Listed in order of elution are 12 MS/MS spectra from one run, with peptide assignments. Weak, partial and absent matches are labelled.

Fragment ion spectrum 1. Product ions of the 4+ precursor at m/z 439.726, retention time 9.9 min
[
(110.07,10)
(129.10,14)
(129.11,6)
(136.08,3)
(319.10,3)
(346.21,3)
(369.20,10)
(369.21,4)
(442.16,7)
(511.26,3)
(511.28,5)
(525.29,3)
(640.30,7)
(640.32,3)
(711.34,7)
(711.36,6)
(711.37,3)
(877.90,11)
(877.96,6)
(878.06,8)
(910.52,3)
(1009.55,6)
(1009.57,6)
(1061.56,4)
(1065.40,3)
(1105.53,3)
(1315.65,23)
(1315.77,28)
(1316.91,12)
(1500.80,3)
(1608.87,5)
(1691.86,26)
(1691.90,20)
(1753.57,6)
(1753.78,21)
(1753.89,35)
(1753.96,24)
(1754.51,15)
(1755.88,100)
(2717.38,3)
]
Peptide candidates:
- M[Oxidation]DNEIKVAKAEAAGHR, 0.90
Modifications: oxidation on M1 | Chemical formula: C72H122N24O25S | Source protein: Tumor necrosis factor receptor superfamily member 10B (TNFRSF10B, O14763) | Species: Homo sapiens | Residues the ladder does not order: D2-K6, A8-K9, G14-R16
Peaks accounted for: {"1755.88": "precursor", "369.20": "y3", "110.07": "imm H", "442.16": "b4-CH4SO", "711.36": "y7", "1009.55": "y10", "129.11": "imm R", "1608.87": "y15", "511.28": "y5", "640.32": "y6", "910.52": "y9"}

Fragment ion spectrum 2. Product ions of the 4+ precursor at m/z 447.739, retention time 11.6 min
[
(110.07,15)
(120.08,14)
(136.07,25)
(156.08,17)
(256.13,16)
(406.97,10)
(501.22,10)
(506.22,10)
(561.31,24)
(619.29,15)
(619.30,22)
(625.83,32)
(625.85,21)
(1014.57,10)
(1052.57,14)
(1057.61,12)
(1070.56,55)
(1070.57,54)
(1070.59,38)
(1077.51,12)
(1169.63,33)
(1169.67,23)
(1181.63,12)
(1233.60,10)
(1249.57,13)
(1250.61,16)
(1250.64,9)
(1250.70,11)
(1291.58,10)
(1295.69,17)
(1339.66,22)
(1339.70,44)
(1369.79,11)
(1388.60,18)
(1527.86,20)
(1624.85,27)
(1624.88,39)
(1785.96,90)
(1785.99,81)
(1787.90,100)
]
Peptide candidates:
- YPASSLVVVRSKTEDH, 0.90
Modifications: none | Chemical formula: C78H126N22O26 | Source protein: Transmembrane protein 59 (TMEM59, Q9BXS4) | Species: Homo sapiens | Residues the ladder does not order: P2-S5, V8-D15
Peaks accounted for: {"1787.90": "precursor", "1070.56": "y9", "1169.63": "y10", "1624.85": "y15", "136.07": "imm Y", "619.30": "b6", "156.08": "y1", "256.13": "int. PAS", "110.07": "imm H", "506.22": "b5", "406.97": "y15(4+)"}

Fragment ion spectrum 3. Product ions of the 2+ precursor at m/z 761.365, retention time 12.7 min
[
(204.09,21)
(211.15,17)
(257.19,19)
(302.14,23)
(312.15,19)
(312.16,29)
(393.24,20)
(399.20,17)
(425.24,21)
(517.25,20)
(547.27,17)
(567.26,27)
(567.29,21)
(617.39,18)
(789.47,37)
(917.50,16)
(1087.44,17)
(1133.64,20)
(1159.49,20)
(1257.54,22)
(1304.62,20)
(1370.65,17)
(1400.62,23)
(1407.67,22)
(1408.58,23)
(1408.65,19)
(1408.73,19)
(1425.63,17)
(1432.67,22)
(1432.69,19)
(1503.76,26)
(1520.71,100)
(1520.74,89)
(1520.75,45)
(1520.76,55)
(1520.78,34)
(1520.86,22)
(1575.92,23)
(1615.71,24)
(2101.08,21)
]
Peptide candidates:
- LPVDSTTLDGSKSSD, 0.60
- TEAQKGFQDVEAQA, 0.20
- none of these, 0.20
Peaks accounted for for the first candidate: {"425.24": "b4", "1408.65": "y14", "211.15": "b2", "1370.65": "b14-H2O"}

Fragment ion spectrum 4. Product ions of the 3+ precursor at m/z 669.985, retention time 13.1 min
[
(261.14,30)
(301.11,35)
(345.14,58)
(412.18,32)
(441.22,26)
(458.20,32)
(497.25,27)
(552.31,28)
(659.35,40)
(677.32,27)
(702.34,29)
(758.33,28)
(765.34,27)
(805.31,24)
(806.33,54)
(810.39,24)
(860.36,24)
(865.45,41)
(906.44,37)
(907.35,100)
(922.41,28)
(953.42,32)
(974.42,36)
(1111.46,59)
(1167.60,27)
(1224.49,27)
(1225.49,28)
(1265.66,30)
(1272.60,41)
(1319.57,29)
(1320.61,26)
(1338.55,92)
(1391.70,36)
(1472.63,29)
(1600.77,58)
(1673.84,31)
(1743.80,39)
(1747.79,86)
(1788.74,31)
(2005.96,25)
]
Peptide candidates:
- GDQMAQKSQSTQISQELE, 0.60
- none of these, 0.40
Peaks accounted for: {"1747.79": "b16", "345.14": "int. SQE", "974.42": "b9", "301.11": "b3", "261.14": "y2", "702.34": "b13(2+)", "922.41": "b17-NH3(2+)"}

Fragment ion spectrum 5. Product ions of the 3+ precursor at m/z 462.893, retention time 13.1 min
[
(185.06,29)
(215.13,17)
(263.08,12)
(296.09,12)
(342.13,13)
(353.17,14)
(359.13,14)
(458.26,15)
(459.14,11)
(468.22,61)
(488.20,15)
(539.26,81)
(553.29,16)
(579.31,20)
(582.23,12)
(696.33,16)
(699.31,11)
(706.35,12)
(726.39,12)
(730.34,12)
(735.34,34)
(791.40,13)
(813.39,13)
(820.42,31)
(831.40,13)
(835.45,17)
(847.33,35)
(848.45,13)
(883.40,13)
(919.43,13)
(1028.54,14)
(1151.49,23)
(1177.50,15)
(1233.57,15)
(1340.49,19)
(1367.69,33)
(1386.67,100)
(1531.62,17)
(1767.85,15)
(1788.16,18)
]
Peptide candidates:
- DNEFKTIASQHP, 0.90
Modifications: none | Chemical formula: C60H91N17O21 | Source protein: NADPH oxidase 2 (CYBB, P04839) | Species: Homo sapiens | Residues the ladder does not order: D1-N2, F4-T6, S9-P12
Peaks accounted for: {"1386.67": "precursor", "539.26": "y5", "468.22": "y4", "735.34": "b6", "820.42": "a7", "579.31": "y10(2+)", "359.13": "b3", "1028.54": "y9", "919.43": "b8", "848.45": "b7", "831.40": "b7-NH3"}

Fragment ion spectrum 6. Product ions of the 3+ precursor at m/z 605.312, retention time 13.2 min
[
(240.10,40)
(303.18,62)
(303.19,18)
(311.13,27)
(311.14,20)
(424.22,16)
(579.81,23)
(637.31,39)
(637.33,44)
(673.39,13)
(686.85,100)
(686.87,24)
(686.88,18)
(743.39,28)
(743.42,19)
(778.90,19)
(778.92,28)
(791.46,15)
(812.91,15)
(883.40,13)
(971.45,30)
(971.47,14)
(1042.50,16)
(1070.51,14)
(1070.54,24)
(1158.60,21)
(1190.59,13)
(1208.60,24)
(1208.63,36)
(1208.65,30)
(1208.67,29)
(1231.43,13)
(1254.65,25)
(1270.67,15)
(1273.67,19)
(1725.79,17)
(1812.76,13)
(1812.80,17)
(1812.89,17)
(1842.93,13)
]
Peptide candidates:
- EQAIVDVVANRSNDQR, 0.90
Modifications: none | Chemical formula: C73H124N26O28 | Source protein: Annexin A7 (ANXA7, P20073) | Species: Homo sapiens | Residues the ladder does not order: E1-Q2, V7-D14, Q15-R16
Peaks accounted for: {"686.85": "y12(2+)", "303.18": "y2", "240.10": "b2-H2O", "637.31": "y11(2+)", "743.39": "y13(2+)", "579.81": "y10(2+)", "1158.60": "y10", "311.14": "b3-H2O", "778.90": "y14(2+)", "424.22": "b4-H2O", "1042.50": "y9-NH3"}

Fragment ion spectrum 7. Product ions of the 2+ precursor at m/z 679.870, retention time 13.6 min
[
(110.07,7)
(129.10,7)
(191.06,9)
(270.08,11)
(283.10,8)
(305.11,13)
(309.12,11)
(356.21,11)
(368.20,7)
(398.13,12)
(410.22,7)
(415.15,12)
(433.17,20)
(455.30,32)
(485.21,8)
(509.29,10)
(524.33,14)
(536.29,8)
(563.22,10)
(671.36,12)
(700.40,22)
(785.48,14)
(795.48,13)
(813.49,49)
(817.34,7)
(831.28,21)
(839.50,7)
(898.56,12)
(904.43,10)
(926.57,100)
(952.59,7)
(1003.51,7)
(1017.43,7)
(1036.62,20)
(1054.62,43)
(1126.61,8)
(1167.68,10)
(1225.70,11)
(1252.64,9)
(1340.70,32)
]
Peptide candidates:
- KAGVVSTGLIQNGD, 0.99
Modifications: none | Chemical formula: C57H99N17O21 | Residues the ladder does not order: K1-V4, S6-G8
Peaks accounted for: {"926.57": "b10", "813.49": "b9", "1054.62": "b11", "455.30": "b5", "700.40": "b8", "1036.62": "b11-H2O", "433.17": "y4", "524.33": "b6-H2O", "785.48": "a9", "795.48": "b9-H2O", "305.11": "y3", "671.36": "precursor-NH3(2+)", "415.15": "y4-H2O", "1225.70": "b13", "904.43": "y9", "191.06": "y2", "1003.51": "y10"}

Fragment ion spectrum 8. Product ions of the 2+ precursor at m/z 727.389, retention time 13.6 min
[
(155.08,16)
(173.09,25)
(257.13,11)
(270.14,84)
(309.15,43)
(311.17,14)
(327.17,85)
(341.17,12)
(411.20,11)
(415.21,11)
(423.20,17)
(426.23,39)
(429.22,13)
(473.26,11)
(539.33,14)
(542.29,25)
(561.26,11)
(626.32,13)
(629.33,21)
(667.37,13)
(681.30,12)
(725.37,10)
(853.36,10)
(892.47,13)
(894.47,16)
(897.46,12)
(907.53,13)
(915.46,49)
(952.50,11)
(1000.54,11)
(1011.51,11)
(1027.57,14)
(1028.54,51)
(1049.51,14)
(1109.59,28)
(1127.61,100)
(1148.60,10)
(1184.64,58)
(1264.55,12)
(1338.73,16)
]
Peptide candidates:
- ADKNISSAQIVGPGP, 0.99
Modifications: none | Chemical formula: C62H104N18O22 | Source protein: IST1 homolog (IST1, P53990) | Species: Homo sapiens | Residues the ladder does not order: A1-N4, S7-A8
Peaks accounted for: {"1127.61": "b11", "327.17": "y4", "270.14": "y3", "1184.64": "b12", "1028.54": "b10", "915.46": "b9", "309.15": "y4-H2O", "426.23": "y5", "1109.59": "b11-H2O", "542.29": "b5", "173.09": "y2", "629.33": "b6", "155.08": "y2-H2O", "894.47": "y10-H2O", "1338.73": "b14", "311.17": "int. VGPG", "539.33": "y6", "429.22": "b4", "667.37": "y7", "897.46": "b9-H2O", "1011.51": "b10-NH3", "1000.54": "a10", "411.20": "b4-H2O"}

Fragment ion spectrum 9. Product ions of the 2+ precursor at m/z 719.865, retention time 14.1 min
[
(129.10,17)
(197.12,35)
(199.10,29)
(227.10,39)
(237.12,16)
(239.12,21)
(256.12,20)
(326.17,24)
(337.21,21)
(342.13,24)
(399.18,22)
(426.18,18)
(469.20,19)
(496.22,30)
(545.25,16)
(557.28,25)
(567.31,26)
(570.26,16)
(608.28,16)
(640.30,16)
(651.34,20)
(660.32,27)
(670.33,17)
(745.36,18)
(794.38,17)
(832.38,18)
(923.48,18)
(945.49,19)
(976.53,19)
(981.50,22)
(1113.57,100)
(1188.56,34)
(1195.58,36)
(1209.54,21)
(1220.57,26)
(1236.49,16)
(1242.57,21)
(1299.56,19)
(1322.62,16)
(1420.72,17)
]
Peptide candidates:
- VPEPASLSSNHSLT, 0.90
Modifications: none | Chemical formula: C61H99N17O23 | Source protein: Interleukin-2 receptor subunit beta (IL2RB, P14784) | Species: Homo sapiens | Residues the ladder does not order: P4-A5, S6-L7, S8-L13
Peaks accounted for: {"1113.57": "y11", "197.12": "b2", "1188.56": "b12-H2O", "660.32": "b13(2+)", "557.28": "y11(2+)", "326.17": "b3", "1242.57": "y12", "651.34": "b13-H2O(2+)", "945.49": "y9", "745.36": "y7", "670.33": "y13(2+)", "640.30": "y6-H2O", "1322.62": "y13-NH3"}

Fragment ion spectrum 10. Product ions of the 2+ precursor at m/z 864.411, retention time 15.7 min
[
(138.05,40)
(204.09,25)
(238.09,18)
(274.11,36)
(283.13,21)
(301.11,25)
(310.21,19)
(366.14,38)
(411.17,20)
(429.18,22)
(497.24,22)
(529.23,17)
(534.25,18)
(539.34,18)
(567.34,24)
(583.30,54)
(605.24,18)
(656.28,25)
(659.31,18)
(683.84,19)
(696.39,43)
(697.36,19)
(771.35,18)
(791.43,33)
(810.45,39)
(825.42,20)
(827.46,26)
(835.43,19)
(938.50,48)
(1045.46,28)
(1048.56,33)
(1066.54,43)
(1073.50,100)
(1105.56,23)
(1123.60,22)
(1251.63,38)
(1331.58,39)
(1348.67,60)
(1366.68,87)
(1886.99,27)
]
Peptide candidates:
- LPVGTVENQQGQDIDD, 0.95
Modifications: none | Chemical formula: C71H114N20O30 | Source protein: 45 kDa calcium-binding protein (SDF4, Q9BRK5) | Species: Homo sapiens | Residues the ladder does not order: L1-V3, G4-V6, I14-D16
Peaks accounted for: {"1366.68": "b13", "1348.67": "b13-H2O", "583.30": "int. PVGTVE", "938.50": "b9", "696.39": "b7", "1066.54": "b10", "810.45": "b8", "1251.63": "b12", "1048.56": "b10-H2O", "301.11": "int. GQD", "567.34": "b6", "1105.56": "b11-H2O", "1123.60": "b11", "310.21": "b3", "605.24": "y5"}

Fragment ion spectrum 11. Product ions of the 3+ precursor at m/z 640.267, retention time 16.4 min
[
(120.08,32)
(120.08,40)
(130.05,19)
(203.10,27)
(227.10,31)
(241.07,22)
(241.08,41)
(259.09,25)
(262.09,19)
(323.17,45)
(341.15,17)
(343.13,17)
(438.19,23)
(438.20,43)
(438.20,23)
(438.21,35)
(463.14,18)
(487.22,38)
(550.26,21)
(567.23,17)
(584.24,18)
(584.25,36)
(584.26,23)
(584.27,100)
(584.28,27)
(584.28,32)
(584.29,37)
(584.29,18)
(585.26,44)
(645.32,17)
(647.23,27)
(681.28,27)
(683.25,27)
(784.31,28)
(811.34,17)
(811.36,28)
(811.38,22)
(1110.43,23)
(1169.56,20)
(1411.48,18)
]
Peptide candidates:
- EEEETETNFPEPPQDQ, 0.90
Modifications: none | Chemical formula: C80H115N19O36 | Source protein: B-lymphocyte antigen CD20 (MS4A1, P11836) | Species: Homo sapiens | Residues the ladder does not order: E3-E11, P13-Q14, D15-Q16
Peaks accounted for: {"584.27": "y5", "323.17": "int. PPQ", "438.20": "int. PPQD", "241.08": "b2-H2O", "487.22": "y4", "120.08": "imm F", "259.09": "b2", "262.09": "y2", "130.05": "y1-NH3", "567.23": "y5-NH3"}

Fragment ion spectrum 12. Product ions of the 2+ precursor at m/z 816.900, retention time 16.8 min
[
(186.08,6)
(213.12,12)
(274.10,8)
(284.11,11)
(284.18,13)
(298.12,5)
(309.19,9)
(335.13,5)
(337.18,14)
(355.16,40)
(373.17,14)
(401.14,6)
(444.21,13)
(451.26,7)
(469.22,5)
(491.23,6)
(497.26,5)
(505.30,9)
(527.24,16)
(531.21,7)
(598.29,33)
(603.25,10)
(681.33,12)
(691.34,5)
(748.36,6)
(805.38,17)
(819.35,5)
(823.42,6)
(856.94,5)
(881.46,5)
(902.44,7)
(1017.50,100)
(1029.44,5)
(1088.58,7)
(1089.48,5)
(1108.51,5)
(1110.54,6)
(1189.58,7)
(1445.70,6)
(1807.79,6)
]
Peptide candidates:
- [Acetyl]-SATAATAPPAAPAGEGGPP, 0.90
Modifications: acetylation on the N-terminus | Chemical formula: C70H109N19O26 | Source protein: Vesicle-associated membrane protein 2 (VAMP2, P63027) | Species: Homo sapiens | Residues the ladder does not order: S1-A4, P12-G17
Peaks accounted for: {"1017.50": "y12", "355.16": "b4-H2O", "598.29": "b7-H2O", "805.38": "y10-H2O", "527.24": "b6-H2O", "373.17": "b4", "444.21": "b5", "681.33": "y8", "213.12": "y2", "284.11": "b3-H2O", "1189.58": "y14", "1088.58": "y13", "902.44": "y11-H2O", "823.42": "y10", "881.46": "b10"}

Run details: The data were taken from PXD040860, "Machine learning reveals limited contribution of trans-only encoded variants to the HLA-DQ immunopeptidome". Sample origin: Homo sapiens. Sample details: run type: fraction series; strain: IHW09052; material: HLA-homozygous B lymphoblastoid cells; medium: RPMI with 15% fetal bovine serum and sodium pyruvate; extract: HLA-DQ-bound peptides (SPVL3 antibody affinity eluate); fraction: RP-HPLC fraction 18. Digestion protocol: none (no protease). Instrument | TripleTOF 5600.